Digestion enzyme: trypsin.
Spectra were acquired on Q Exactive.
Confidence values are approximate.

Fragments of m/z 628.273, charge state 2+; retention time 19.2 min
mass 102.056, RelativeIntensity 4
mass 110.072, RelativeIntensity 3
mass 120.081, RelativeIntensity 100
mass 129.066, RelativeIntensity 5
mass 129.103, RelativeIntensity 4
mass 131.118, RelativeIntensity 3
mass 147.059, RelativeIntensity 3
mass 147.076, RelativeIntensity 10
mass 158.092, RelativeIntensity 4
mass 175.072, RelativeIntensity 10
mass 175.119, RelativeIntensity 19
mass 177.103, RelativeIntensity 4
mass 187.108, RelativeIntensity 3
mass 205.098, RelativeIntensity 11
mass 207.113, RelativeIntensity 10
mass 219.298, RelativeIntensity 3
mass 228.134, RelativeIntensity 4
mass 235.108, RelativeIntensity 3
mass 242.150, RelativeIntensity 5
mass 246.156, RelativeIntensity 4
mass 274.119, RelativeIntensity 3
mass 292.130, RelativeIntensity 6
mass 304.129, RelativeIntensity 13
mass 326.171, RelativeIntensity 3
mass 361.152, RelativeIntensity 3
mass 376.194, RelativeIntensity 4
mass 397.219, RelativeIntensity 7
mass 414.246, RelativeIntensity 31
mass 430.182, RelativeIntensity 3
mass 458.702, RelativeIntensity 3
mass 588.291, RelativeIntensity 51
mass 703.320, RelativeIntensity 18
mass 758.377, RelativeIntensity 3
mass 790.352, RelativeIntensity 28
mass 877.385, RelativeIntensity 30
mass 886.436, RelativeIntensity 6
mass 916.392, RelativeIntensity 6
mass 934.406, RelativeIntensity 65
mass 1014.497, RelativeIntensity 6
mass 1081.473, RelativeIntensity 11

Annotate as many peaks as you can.
175.12  y1 +R
246.16  y2 +A
414.25  y4 +PA
588.29  y5 +C(+71.04)
703.32  y6 +D
790.35  y7 +S
877.39  y8 +S
934.41  y9 +G
1081.47  y10 +F
175.07  b2 +SS
158.09  y1-NH3
397.22  y4-NH3
916.39  y9-H2O
458.70  y9-H2O++
304.13  b3-H2O
361.15  b4-H2O
147.08  a2
177.10  int(FG-CO)
205.10  int(FG)
207.11  int(SF-CO)
235.11  int(SF)
274.12  int(SFG-H2O)
292.13  int(SFG)
120.08  imm F

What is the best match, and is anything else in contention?
SSFGSSDC(+71.04)PAAR
Match confidence: 99%

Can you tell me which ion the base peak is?
The identity of the m/z 120.081 peak is imm F: the immonium ion of phenylalanine.

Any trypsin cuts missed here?
Count: 0.